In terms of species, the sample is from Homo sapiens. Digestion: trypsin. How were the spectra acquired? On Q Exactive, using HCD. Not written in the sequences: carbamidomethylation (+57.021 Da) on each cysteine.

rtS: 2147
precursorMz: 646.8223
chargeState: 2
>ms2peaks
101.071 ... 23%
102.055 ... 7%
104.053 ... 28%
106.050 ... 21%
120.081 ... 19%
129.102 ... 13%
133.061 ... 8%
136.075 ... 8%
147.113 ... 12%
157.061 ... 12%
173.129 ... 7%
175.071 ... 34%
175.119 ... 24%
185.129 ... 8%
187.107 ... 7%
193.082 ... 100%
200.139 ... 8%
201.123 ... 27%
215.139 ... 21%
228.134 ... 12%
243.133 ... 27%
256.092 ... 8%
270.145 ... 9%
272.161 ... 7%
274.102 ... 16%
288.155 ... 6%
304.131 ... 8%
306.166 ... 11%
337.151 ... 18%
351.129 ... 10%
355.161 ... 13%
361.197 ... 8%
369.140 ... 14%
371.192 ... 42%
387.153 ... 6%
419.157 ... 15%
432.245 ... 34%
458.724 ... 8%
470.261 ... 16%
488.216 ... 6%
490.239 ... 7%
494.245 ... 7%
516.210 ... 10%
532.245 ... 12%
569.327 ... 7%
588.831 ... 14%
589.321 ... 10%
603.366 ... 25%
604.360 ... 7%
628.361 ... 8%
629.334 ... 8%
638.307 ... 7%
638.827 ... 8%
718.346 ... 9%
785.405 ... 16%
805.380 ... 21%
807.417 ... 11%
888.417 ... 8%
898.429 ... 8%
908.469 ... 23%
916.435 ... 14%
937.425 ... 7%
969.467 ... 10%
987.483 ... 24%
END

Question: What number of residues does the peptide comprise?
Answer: Residue count: 12.

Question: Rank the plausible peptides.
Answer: LEQVVDTMALSS (0.99)

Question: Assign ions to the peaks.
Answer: 101.071 = imm Q, 102.055 = imm E, 104.053 = imm M, 106.050 = y1, 173.129 = internal LS-CO, 175.071 = y2-H2O, 185.129 = internal AL, 193.082 = y2, 200.139 = internal QV-CO, 201.123 = internal LS, 215.139 = a2, 228.134 = internal QV, 243.133 = b2, 272.161 = internal ALS, 288.155 = y3-H2O, 304.131 = internal TMA, 306.166 = y3, 371.192 = b3, 419.157 = internal DTMA, 470.261 = b4, 569.327 = b5, 638.307 = precursor-NH3++, 785.405 = b7, 805.380 = y8-H2O, 898.429 = b8-H2O, 916.435 = b8, 969.467 = b9-H2O, 987.483 = b9